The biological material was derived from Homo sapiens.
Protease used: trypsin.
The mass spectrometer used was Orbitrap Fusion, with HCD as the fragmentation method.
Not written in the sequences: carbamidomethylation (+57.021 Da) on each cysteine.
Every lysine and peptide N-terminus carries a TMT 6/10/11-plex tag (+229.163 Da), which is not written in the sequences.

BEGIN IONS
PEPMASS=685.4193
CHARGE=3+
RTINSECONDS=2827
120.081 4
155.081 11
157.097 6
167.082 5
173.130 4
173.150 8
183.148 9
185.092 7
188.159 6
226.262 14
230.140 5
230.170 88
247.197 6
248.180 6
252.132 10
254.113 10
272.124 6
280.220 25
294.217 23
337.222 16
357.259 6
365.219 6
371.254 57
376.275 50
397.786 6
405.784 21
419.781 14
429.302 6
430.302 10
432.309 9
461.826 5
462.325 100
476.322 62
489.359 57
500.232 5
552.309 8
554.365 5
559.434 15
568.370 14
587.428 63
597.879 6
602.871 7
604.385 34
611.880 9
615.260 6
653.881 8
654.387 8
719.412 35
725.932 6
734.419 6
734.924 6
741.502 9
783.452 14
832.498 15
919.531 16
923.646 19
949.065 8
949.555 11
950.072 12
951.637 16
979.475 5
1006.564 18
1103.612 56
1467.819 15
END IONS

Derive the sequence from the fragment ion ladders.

A neutral mass of 2053.236 Da follows from the precursor at m/z 685.4193 with charge 3+.

y series | from C-terminus | start H2O + H+ (19.018):
y1 376.275: +357.257 = K(+229.16)
y2 489.359: +113.084 = L/I
y3 604.385: +115.026 = D
y4 719.412: +115.027 = D
y5 832.498: +113.086 = L/I
y6 919.531: +87.033 = S
y7 1006.564: +87.033 = S
y8 1103.612: +97.048 = P
y ion 1467.819: +364.207 = an unassigned stretch
Last y -> MH+ (whole peptide): 586.42 = K(+229.16) with the terminal +229.16

b series, read from the N-terminus, beginning at a proton (1.007):
b1 587.428: +586.421 = K(+229.16) with the terminal +229.16
b3 741.502: +154.074 = a mass that would fit G + P
b5 951.637: +210.135 = a mass that would fit L/I + P

Partial sequence: K<gap 154.074><gap 210.135>PSSLDDLK. I and L are not distinguished.

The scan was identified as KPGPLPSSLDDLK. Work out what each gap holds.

PG accounts for the 154.074 gap (calc. 154.074).
PL accounts for the 210.135 gap (calc. 210.137).
Calculated mass 2053.239 Da; observed 2053.236 Da.

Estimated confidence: high
Labelled peaks: 376.275 [y1+], 489.359 [y2+], 604.385 [y3+], 719.412 [y4+], 832.498 [y5+], 919.531 [y6+], 1006.564 [y7+], 1103.612 [y8+], 552.309 [y8++], 1467.819 [y12+], 734.419 [y12++], 587.428 [b1+], 294.217 [b1++], 741.502 [b3+], 371.254 [b3++], 419.781 [b4++], 951.637 [b5+], 476.322 [b5++], 568.370 [b7++], 611.880 [b8++], 725.932 [b10++], 783.452 [b11++], 602.871 [b8-H2O++], 559.434 [a1+], 923.646 [a5+], 155.081 [PG internal], 157.097 [PS-CO internal], 167.082 [PS-H2O internal], 185.092 [PS internal], 252.132 [PGP internal], 254.113 [PSS-H2O internal], 272.124 [PSS internal], 365.219 [PGPL internal], 500.232 [PSSLD internal], 615.260 [PSSLDD internal], 230.170 [cleaved tag], 734.924 [y12++ isotope]